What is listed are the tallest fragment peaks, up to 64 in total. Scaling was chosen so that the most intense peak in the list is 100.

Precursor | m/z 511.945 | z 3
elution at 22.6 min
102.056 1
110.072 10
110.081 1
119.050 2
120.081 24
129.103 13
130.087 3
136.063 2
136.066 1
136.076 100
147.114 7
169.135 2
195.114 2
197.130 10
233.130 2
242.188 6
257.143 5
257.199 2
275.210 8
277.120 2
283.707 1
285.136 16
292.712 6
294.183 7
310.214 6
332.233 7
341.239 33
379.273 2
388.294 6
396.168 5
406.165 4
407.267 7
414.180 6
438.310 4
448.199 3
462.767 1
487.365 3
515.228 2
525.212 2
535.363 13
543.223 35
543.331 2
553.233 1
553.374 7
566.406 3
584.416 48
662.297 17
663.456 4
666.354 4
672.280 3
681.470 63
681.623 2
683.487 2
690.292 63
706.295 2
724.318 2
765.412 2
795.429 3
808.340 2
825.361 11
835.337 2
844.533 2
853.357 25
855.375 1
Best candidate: HFEEFYPPVIKK
P(correct): 99%
Also possible: none close
Modifications: none; Molecular formula: C76H108N16O18; Bond coverage: 10 of 11; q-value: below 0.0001; Order not shown by the fragments: H1-F2
Fragment ions:
102.056 1 = imm(E)
110.072 10 = imm(H)
110.081 1 = none
119.050 2 = none
120.081 24 = imm(F)
129.103 13 = y1-H2O
130.087 3 = y1-NH3
136.063 2 = none
136.066 1 = none
136.076 100 = imm(Y)
147.114 7 = y1
169.135 2 = internal-PV-CO
195.114 2 = internal-PP
197.130 10 = internal-PV
233.130 2 = none
242.188 6 = internal-IK
257.143 5 = a2
257.199 2 = y2-H2O
275.210 8 = y2
277.120 2 = internal-FE
283.707 1 = none
285.136 16 = b2
292.712 6 = y5^2
294.183 7 = internal-PPV
310.214 6 = internal-PVI
332.233 7 = none
341.239 33 = y6^2
379.273 2 = none
388.294 6 = y3
396.168 5 = b3-H2O
406.165 4 = internal-FEE
407.267 7 = internal-PPVI
414.180 6 = b3
438.310 4 = internal-PVIK
448.199 3 = none
462.767 1 = none
487.365 3 = y4
515.228 2 = b8-H2O^2
525.212 2 = b4-H2O
535.363 13 = internal-PPVIK
543.223 35 = b4
543.331 2 = none
553.233 1 = internal-FEEF
553.374 7 = none
566.406 3 = none
584.416 48 = y5
662.297 17 = a5
663.456 4 = none
666.354 4 = none
672.280 3 = b5-H2O
681.470 63 = y6
681.623 2 = none
683.487 2 = none
690.292 63 = b5
706.295 2 = none
724.318 2 = none
765.412 2 = none
795.429 3 = none
808.340 2 = none
825.361 11 = a6
835.337 2 = none
844.533 2 = y7
853.357 25 = b6
855.375 1 = none

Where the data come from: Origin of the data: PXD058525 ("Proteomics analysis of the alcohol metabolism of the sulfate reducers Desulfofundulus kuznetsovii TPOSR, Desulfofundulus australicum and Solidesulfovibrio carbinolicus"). Sample details: material: cells; genotype: wild type; treatment: electron donor: ethanol; dose: 20 mM; medium: sulfate basal medium with cobalt and vitamin B12; time: mid-exponential phase. Enzyme used for proteolysis: trypsin. MS2 spectra: HCD, acquired on Orbitrap Exploris 480.